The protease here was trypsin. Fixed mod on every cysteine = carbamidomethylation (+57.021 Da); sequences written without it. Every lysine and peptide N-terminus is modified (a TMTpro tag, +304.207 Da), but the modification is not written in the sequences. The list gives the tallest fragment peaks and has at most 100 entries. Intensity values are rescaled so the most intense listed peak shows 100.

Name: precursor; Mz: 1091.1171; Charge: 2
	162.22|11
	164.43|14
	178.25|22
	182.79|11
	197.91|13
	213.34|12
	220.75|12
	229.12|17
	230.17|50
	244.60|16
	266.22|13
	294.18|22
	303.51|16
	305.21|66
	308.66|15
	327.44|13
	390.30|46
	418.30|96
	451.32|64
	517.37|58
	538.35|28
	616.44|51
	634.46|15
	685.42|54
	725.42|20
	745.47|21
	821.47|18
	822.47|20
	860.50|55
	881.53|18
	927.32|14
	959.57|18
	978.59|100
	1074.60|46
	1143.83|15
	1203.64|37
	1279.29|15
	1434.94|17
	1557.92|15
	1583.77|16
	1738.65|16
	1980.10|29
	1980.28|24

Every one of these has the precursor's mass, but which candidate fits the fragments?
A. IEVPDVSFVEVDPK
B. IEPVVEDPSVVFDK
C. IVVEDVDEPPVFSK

The answer is C, IVVEDVDEPPVFSK. Matched ions (b and y): 2 for A, 2 for B and 13 for C.

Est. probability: 0.99
Peak identities: 978.59: y6, 418.30: b1, 305.21: whole tag, 451.32: y1, 517.37: b2, 860.50: b5, 685.42: y3, 616.44: b3, 390.30: a1, 1074.60: b7, 1203.64: b8, 538.35: y2, 294.18: int PPV, 745.47: b4, 881.53: y5, 959.57: b6, 229.12: int VE